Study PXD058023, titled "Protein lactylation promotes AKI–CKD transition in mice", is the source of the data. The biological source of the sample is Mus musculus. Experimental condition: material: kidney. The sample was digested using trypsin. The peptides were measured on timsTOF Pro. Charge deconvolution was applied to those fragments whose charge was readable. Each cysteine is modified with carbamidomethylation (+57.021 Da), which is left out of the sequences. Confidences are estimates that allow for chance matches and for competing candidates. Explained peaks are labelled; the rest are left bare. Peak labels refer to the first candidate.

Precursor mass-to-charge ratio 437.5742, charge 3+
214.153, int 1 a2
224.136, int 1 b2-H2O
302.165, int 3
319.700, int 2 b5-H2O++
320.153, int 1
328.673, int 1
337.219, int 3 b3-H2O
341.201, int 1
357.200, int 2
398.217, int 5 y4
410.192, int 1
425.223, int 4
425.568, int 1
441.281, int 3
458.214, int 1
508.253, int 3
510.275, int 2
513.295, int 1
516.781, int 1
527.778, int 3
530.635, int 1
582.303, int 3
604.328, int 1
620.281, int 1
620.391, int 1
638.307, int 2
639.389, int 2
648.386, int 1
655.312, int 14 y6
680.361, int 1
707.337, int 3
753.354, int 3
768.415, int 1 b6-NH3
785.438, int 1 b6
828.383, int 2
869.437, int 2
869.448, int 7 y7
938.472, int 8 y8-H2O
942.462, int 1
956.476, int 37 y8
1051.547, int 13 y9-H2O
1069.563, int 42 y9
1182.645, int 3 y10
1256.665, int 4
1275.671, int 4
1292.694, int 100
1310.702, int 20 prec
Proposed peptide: QIISK(+86.04)EQGHGK
Conf.: 0.90
Could also be: nothing close
Calculated mass: 1309.6990 Da
Precursor mass error: +1.3 ppm
Matched intensity: 50%
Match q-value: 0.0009
From protein: Phenylalanine--tRNA ligase beta subunit (Farsb, Q9WUA2)
Position in protein: 43-53